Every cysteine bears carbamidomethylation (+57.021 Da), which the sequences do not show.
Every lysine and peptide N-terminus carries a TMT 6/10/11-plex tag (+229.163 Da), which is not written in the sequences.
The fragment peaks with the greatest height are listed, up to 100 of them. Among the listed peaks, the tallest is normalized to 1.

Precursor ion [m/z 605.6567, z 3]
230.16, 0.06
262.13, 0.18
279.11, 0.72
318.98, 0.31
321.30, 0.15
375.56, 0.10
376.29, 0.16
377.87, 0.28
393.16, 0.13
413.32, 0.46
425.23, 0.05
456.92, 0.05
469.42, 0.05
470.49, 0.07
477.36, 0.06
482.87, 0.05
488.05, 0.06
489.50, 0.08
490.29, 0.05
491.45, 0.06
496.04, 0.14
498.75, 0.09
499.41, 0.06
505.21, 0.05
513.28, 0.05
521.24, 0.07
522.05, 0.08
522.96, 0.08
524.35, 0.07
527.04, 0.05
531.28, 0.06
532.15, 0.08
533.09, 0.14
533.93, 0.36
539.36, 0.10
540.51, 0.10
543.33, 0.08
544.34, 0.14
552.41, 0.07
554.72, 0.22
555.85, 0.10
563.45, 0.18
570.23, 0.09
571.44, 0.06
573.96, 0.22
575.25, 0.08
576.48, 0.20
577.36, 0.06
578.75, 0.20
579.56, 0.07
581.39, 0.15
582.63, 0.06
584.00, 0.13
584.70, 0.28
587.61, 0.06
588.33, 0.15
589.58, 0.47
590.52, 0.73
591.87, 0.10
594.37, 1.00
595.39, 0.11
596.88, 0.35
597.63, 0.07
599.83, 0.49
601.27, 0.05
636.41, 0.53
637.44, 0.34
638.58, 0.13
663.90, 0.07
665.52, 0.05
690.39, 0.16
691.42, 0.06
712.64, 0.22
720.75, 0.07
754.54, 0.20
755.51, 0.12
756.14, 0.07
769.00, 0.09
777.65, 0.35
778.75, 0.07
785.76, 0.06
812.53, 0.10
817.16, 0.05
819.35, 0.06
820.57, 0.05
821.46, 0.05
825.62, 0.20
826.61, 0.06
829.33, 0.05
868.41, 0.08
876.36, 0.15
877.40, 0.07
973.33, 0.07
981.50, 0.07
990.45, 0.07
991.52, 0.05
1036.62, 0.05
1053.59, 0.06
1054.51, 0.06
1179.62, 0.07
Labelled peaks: 262.13 = y2; 469.42 = b3-H2O; 489.50 = y4; 496.04 = y9²⁺; 498.75 = b9²⁺; 531.28 = y10²⁺; 544.34 = b4; 563.45 = b10²⁺; 576.48 = y5; 577.36 = y5 13C; 599.83 = precursor-H2O³⁺; 636.41 = y12²⁺; 690.39 = y6; 691.42 = y6 13C; 754.54 = b6; 755.51 = b6 13C; 777.65 = b14²⁺; 819.35 = y7; 825.62 = b7; 826.61 = b7 13C; 876.36 = y8; 877.40 = y8 13C; 990.45 = y9; 991.52 = y9 13C
Candidates, best first:
* LSGGPLANGENSNLSR (firm)
Chemical formula: C72[13C]4H128N23[15N]O27
Monoisotopic mass: 1813.9485 Da
Mass error: -0.1 ppm
Bond coverage: 9 of 15
Protein match: Zinc finger protein 318 (ZNF318, Q5VUA4)
Residues: 1591-1606
Order not shown by the fragments: L1-G4, P5-L6, N13-L14, S15-R16

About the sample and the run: Biological source: Homo sapiens. The sample: fraction: 2. Digest: trypsin. Acquisition details: instrument Orbitrap Fusion Lumos, fragmentation CID. Fragments were measured at unit resolution, so match them within 0.5 m/z.